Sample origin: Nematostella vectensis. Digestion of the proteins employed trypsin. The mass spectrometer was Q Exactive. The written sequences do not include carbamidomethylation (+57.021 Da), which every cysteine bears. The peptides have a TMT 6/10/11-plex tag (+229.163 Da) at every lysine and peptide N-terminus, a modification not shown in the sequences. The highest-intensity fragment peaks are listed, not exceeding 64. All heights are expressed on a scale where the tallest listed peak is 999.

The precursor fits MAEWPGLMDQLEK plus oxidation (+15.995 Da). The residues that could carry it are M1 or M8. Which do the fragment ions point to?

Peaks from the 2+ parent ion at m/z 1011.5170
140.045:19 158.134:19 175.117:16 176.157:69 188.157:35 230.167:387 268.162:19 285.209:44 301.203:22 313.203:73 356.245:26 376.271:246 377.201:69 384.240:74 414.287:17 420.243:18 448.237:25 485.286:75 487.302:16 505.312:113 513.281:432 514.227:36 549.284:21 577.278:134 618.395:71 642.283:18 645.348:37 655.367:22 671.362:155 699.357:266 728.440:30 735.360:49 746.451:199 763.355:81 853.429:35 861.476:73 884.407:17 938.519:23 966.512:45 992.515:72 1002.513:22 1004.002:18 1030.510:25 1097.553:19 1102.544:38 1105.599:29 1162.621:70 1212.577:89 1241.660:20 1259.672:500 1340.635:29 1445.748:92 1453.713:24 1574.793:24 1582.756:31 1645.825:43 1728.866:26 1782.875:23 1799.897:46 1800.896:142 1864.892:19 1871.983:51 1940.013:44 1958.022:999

Ion evidence (b3 at 577.278, y9 at 1259.672 and y10 at 1445.748) fits M1, not M8. Modification site M1, peptide M(+15.99)AEWPGLMDQLEK.

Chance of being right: 99%
Peak labels: 230.17 is cleaved tag, 268.16 is internal-PGL, 376.27 is y1, 377.20 is b1, 384.24 is b2-CH4SO, 420.24 is a2, 448.24 is b2, 487.30 is y2-H2O, 505.31 is y2, 513.28 is b3-CH4SO, 514.23 is internal-PGLMD, 549.28 is a3, 577.28 is b3, 618.40 is y3, 642.28 is internal-PGLMDQ, 699.36 is b4-CH4SO, 728.44 is y4-H2O, 735.36 is a4, 746.45 is y4, 763.36 is b4, 853.43 is b6-CH4SO, 861.48 is y5, 966.51 is b7-CH4SO, 992.52 is y6, 1002.51 is precursor-H2O(2+), 1030.51 is b7, 1097.55 is b8-CH4SO, 1105.60 is y7, 1162.62 is y8, 1212.58 is b9-CH4SO, 1241.66 is y9-H2O, 1259.67 is y9, 1340.64 is b10-CH4SO, 1445.75 is y10, 1453.71 is b11-CH4SO, 1574.79 is y11, 1582.76 is b12-CH4SO, 1645.83 is y12